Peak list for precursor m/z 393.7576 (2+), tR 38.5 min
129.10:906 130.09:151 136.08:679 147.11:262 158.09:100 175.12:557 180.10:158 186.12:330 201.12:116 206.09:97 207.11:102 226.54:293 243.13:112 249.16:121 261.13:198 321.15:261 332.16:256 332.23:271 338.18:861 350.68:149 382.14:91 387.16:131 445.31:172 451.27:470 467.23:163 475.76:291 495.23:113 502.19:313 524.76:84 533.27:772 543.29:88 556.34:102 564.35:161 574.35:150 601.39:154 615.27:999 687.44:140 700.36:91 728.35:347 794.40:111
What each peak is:
- y_1-H2O+, 129.10
- y_1-NH3+, 130.09
- y_1+, 147.11
- y_4+, 445.31
- y_5-H2O+, 556.34
- y_5+, 574.35
Possible sequences:
1) LVEGLKK, probability 40%
Observed mass: 785.501 Da

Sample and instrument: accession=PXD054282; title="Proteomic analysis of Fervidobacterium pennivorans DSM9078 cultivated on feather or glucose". Derived from Fervidobacterium pennivorans DSM 9078. Sample details: strain: DSM 9078; genome: CP003260. Proteins were subjected to digestion with trypsin. These spectra were measured on Orbitrap Exploris 480.